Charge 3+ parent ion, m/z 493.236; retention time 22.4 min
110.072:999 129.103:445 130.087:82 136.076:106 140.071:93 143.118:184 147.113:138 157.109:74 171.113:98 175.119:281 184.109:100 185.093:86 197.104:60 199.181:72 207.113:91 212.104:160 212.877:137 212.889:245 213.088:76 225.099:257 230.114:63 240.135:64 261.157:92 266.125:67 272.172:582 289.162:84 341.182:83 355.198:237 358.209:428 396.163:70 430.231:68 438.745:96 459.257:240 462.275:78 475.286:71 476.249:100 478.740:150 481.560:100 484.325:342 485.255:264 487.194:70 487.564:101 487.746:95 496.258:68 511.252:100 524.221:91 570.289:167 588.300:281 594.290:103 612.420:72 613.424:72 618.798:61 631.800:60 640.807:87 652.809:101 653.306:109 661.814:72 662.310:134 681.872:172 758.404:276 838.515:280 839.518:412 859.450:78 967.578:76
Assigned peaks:
110.072 immonium H
272.172 y2
175.119 y1
225.099 b2
662.310 y10-NH3 2+
136.076 immonium Y
487.564 p-NH3 3+
438.745 y6 2+
487.746 y7-NH3 2+
859.450 y6-NH3
157.109 y1-H2O
661.814 y10-H2O 2+
487.194 b4
430.231 y6-NH3 2+
496.258 y7 2+
618.798 y9-NH3 2+
197.104 a2
Sequence: HSFDDRYREPR 99%
Modifications: none | Elemental formula: C63H92N22O20 | Calculated mass: 1476.6858 Da | Intensity explained: 31% | Cleavages seen: 5 of 10 | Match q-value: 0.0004 | From protein: Dedicator of cytokinesis protein 10 (DOCK10, Q96BY6) | Residues: 1186-1196 | Species: Homo sapiens | Precursor neutral mass: 1476.686 Da

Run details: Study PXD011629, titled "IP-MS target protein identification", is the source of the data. Conditions of this sample: material: SDS-PAGE gel band of immunoprecipitate; treatment: immunoprecipitation with monoclonal antibody; extract: antibody pull-down, in-gel digest. The digestion used trypsin. Fragmentation was done with HCD.